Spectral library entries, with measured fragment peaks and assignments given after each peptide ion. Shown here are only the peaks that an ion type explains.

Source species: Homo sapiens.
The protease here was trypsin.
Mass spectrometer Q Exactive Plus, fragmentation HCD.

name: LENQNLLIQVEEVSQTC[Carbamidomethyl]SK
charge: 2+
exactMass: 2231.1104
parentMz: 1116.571
masses: [215.139, 216.098, 227.174, 234.143, 243.109, 243.134, 339.165, 357.148, 394.175, 470.238, 485.237, 495.223, 581.272, 582.254, 599.279, 623.280, 695.334, 710.313, 712.361, 808.420, 809.393, 825.440, 921.508, 938.414, 1067.462, 1166.523, 1276.568, 1277.577, 1294.599, 1407.679, 1520.742, 1633.845]
heights: [20, 37, 12, 16, 42, 26, 16, 18, 36, 32, 18, 39, 15, 54, 31, 14, 49, 100, 32, 32, 46, 22, 17, 17, 61, 50, 24, 59, 83, 86, 46, 18]
ion: ["a2", "int SQ", "int LL", "y2", "int NQ", "b2", "b3-18", "int NQN", "y3", "int NQNL", "b4", "y4", "b5-18", "b5-17", "b5", "y5", "b6-17", "y6", "b6", "b7-17", "y7", "b7", "b8-17", "y8", "y9", "y10", "y11-18", "y11-17", "y11", "y12", "y13", "y14"]
Confidence: near certain

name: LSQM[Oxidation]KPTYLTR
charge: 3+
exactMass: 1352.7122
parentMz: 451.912
masses: [101.071, 112.087, 136.076, 158.092, 173.129, 175.119, 201.123, 276.167, 389.250, 552.313, 568.301, 588.822, 620.820, 653.368, 732.406, 750.414, 878.510, 961.543]
heights: [9, 7, 31, 10, 21, 89, 11, 10, 9, 11, 14, 18, 7, 11, 10, 100, 16, 11]
ion: ["immonium Q", "immonium R-17", "immonium Y", "y1-17", "a2", "y1", "b2", "y2", "y3", "y4", "y9-18^2", "y10-64^2", "y10^2", "y5", "y6-18", "y6", "y7", "y8-64"]
Confidence: near certain

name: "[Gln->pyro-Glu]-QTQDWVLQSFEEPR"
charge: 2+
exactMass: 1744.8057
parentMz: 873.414
masses: [101.071, 120.081, 159.092, 175.119, 244.094, 272.172, 323.135, 341.145, 401.213, 456.172, 614.260, 642.251, 677.332, 741.317, 764.358, 892.412, 1005.497, 1104.556]
heights: [11, 16, 37, 10, 12, 84, 20, 22, 13, 100, 26, 44, 15, 13, 58, 34, 94, 37]
ion: ["immonium Q", "immonium F", "immonium W", "y1", "int QD", "y2", "b3-18", "b3", "y3", "b4", "a5", "b5", "y5", "b6", "y6", "y7", "y8", "y9"]
Confidence: near certain